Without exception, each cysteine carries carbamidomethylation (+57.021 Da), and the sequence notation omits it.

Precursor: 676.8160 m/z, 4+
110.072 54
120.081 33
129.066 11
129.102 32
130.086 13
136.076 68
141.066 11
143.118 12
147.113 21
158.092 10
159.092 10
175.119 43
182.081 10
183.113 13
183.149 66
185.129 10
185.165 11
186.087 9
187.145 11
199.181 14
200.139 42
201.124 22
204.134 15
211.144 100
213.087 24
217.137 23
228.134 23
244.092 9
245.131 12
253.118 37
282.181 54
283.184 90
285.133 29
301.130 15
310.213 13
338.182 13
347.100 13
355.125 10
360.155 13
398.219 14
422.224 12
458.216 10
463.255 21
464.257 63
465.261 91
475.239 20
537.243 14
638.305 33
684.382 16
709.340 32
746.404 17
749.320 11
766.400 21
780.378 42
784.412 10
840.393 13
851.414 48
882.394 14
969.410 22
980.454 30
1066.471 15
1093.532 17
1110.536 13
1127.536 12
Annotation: 110.072 is immonium H | 136.076 is immonium Y | 143.118 is a2 | 158.092 is y1-NH3 | 175.119 is y1 | 228.134 is int(GLG) | 338.182 is y2 | 458.216 is y3-NH3 | 475.239 is y3 | 638.305 is y4 | 709.340 is y5 | 749.320 is b6 | 780.378 is y6 | 851.414 is y7 | 969.410 is b8 | 980.454 is y8 | 1093.532 is y9
Call: LGDYHYYGLGTQQDLEAAAYHYR
Conf.: confident, 99%
Modified residues: none | Elemental formula: C123H170N32O38 | Share of listed intensity explained: 30% | Bond coverage: 11 of 22

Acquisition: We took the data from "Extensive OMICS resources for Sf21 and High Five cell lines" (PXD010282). Species in the dataset: Spodoptera frugiperda and Trichoplusia ni. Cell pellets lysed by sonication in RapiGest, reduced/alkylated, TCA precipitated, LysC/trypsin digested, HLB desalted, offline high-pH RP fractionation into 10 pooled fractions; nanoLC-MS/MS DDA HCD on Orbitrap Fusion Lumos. Experimental condition: strain: Sf21; material: cells; extract: tryptic peptides, high pH reversed-phase prefractionated; method: MaxQuant Andromeda peak list, HCD FTMS. Protease used: trypsin. Fragments with a clear isotope pattern were recalculated as singly charged ions.